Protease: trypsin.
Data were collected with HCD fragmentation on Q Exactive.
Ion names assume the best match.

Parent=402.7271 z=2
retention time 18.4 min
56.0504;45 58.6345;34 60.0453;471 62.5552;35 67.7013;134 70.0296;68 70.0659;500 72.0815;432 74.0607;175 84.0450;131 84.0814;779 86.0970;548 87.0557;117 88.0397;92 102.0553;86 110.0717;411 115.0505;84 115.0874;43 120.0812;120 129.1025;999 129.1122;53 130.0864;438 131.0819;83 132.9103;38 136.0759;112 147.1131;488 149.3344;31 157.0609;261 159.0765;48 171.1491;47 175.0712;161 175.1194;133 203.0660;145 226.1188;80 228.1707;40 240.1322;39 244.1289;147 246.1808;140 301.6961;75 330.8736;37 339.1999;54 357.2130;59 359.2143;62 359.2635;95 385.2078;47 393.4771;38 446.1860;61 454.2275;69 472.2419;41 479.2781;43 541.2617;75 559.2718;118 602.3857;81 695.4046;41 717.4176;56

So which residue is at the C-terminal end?
K (lysine).

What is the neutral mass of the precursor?
That works out to 803.440 Da: (m/z − 1.00728) × 2.

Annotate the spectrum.
ion	m/z
y1 +K	147.1131
y2 +V	246.1808
y3 +I	359.2635
y5 +DK	602.3857
y5++	301.6961
y6 +D	717.4176
y6++	359.2143
b2 +SD	203.0660
b4 +DK	446.1860
b5 +I	559.2718
y1-H2O	129.1025
y1-NH3	130.0864
y2-H2O	228.1707
b5-H2O	541.2617
a1	60.0453
a2	175.0712
int. DKI	357.2130
int. DDKI	472.2419
Imm-V	72.0815
Imm-K-NH3	84.0814
Imm-L/I	86.0970
Imm-D	88.0397

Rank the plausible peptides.
SDDKIVK, fairly confident

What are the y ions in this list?
y1, y2, y3, y5 and y6.

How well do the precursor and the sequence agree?
Theory gives m/z 402.7267; the error is then +0.9 ppm.

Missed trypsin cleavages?
Missed cleavages: 1; C-terminal to K4.